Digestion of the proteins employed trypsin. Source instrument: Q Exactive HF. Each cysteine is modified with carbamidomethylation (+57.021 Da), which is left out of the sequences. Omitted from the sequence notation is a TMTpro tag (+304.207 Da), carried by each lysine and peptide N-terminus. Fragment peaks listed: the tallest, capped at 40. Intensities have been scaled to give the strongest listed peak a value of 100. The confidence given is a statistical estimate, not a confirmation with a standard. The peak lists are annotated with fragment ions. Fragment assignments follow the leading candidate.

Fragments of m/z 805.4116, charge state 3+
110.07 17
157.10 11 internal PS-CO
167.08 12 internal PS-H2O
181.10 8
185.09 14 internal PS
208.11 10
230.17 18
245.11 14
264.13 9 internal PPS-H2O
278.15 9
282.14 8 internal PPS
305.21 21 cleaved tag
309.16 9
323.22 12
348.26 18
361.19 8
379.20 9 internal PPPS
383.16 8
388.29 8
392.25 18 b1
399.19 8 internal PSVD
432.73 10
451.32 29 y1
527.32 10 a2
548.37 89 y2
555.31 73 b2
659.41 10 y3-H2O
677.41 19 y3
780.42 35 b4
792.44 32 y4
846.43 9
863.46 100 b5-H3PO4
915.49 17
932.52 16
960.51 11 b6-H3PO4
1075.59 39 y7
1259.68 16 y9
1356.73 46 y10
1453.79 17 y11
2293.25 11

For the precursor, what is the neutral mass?
Neutral mass: 2413.213 Da; formula: (m/z − 1.00728) × 3.

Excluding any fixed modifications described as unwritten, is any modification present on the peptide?
Yes, it has phosphorylation on T5.

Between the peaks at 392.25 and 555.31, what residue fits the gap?
The gap equals 163.06 and corresponds to tyrosine (Y), which has a residue mass of 163.06.

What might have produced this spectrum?
SYPQT(ph)PPPSPSVDEPK
Match probability: 0.99

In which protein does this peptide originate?
Vacuolar protein sorting 13 homolog D (Vps13d, A0A8I6GHP9), residues 1759 to 1774 (other genes whose proteins hold it: 1).

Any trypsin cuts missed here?
There are none.